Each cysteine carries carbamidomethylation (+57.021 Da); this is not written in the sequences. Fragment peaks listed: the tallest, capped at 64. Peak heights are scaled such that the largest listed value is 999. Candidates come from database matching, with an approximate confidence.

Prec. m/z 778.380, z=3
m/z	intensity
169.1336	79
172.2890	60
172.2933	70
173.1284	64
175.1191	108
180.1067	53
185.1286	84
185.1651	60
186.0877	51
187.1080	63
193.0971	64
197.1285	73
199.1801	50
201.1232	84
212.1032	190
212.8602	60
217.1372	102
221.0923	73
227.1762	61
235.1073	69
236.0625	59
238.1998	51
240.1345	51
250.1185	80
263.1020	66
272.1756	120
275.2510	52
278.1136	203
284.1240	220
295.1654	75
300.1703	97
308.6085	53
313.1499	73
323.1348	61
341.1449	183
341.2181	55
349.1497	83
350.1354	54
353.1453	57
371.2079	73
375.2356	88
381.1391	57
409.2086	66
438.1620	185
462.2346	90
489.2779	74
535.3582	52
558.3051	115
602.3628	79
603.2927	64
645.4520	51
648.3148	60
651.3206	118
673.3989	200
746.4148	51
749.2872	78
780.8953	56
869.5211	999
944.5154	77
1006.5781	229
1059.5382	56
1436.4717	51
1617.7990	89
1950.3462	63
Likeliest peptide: GPGEDFIGYEFDHPVAINSIR 0.99
Chemical formula: C106H153N27O33
Explained intensity: 56%
Backbone bonds with an ion: 11 of 20
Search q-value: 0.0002
Precursor neutral mass: 2332.118 Da
Fragment annotation:
169.1336 → PV-CO internal
173.1284 → SI-CO internal
175.1191 → y1
185.1286 → AI internal
193.0971 → GY-CO internal
197.1285 → PV internal
201.1232 → SI internal
212.1032 → b3
221.0923 → GY internal
235.1073 → DF-CO internal
263.1020 → DF internal
284.1240 → PGE internal
313.1499 → a4
323.1348 → b4-H2O
341.1449 → b4
350.1354 → GYE internal
375.2356 → y3
438.1620 → b5-H2O
489.2779 → y4
602.3628 → y5
673.3989 → y6
780.8953 → y13++
869.5211 → y8
1006.5781 → y9
1617.7990 → y14

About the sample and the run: Cleavage enzyme: trypsin. The instrument used was Q Exactive.